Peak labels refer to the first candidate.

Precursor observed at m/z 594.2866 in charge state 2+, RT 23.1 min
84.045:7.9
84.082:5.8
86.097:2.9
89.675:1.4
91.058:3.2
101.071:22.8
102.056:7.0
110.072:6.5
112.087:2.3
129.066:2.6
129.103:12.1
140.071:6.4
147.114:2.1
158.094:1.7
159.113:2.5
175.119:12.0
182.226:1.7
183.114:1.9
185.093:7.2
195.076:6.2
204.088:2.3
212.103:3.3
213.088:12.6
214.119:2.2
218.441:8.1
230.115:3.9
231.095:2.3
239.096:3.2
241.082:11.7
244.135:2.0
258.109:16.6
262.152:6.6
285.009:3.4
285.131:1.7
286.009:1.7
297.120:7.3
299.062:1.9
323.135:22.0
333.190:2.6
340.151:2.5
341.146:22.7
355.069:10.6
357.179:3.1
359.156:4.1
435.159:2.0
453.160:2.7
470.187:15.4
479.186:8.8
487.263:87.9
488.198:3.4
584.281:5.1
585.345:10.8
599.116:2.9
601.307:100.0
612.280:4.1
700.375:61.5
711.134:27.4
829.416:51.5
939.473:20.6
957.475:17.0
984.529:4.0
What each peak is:
84.045 imm. E-H2O
101.071 imm. Q
102.056 a1
112.087 imm. R-NH3
129.066 internal GA
158.094 y1-NH3
175.119 y1
212.103 internal NP
213.088 b2-H2O
214.119 internal VN
230.115 internal TQ
231.095 b2
244.135 y5 2+
258.109 internal QE
262.152 y2
333.190 y3
341.146 b3-H2O
357.179 internal QEV
359.156 b3
470.187 b4-H2O
487.263 y5
488.198 b4
584.281 y6-NH3
601.307 y6
700.375 y7
829.416 y8
939.473 y9-H2O
957.475 y9
Proposed peptides:
* ETQEVNPGASR | 99%
Mass error: +0.7 ppm; Matched intensity: 72%; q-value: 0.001; Source protein: Uncharacterized protein KIAA1671 (KIAA1671, Q9BY89); Location: 998-1008; Species: Homo sapiens; Residues whose order the peaks leave open: E1-T2, P7-G8

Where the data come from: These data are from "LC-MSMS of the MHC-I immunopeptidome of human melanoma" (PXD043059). Sampled organism(s): Homo sapiens. Experimental condition: extract: MHC class I immunoprecipitated peptides. The peptides were measured without protease digestion. Instrument used: orbitrap.